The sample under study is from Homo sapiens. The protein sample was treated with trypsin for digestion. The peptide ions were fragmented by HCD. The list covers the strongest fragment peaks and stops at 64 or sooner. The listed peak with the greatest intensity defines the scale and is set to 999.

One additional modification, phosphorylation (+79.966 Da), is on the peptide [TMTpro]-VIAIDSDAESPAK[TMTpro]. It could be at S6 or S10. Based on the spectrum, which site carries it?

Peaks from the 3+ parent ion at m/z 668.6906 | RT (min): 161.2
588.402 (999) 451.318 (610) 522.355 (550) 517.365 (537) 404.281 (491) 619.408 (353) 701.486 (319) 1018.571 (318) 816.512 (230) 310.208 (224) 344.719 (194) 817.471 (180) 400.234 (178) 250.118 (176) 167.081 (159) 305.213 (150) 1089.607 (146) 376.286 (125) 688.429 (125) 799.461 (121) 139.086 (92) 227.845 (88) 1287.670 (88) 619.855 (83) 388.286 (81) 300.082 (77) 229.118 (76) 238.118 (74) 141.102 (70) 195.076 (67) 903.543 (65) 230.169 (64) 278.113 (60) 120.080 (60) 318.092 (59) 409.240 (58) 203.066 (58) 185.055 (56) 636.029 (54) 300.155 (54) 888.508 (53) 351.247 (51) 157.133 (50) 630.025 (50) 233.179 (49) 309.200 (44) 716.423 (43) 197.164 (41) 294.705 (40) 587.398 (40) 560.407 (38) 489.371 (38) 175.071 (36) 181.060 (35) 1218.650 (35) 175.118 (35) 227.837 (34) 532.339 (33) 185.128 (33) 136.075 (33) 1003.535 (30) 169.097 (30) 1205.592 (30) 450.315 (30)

The modification must be on S10, not on S6, to fit b(6) at 903.543, b(7) at 1018.571 and b(8) at 1089.607. Modification site S10, peptide [TMTpro]-VIAIDSDAES[Phospho]PAK[TMTpro].

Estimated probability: 0.99
Annotation: 141.102 = internal-PA-CO; 157.133 = internal-IA-CO; 169.097 = internal-PA; 175.071 = internal-DS-CO; 185.055 = internal-DS-H2O; 185.128 = internal-IA; 203.066 = internal-DS; 229.118 = internal-ID; 300.082 = internal-DSD-H2O; 300.155 = internal-AID; 305.213 = intact tag; 310.208 = y(3)++; 318.092 = internal-DSD; 344.719 = y(4)-H3PO4++; 376.286 = a(1); 404.281 = b(1); 409.240 = y(5)-H3PO4++; 451.318 = y(1); 489.371 = a(2); 517.365 = b(2); 522.355 = y(2); 560.407 = a(3); 588.402 = b(3); 619.408 = y(3); 636.029 = precursor-H3PO4+++; 688.429 = y(4)-H3PO4; 701.486 = b(4); 816.512 = b(5); 817.471 = y(5)-H3PO4; 888.508 = y(6)-H3PO4; 903.543 = b(6); 1003.535 = y(7)-H3PO4; 1018.571 = b(7); 1089.607 = b(8); 1205.592 = y(9)-H3PO4; 1218.650 = b(9); 1287.670 = b(10)-H3PO4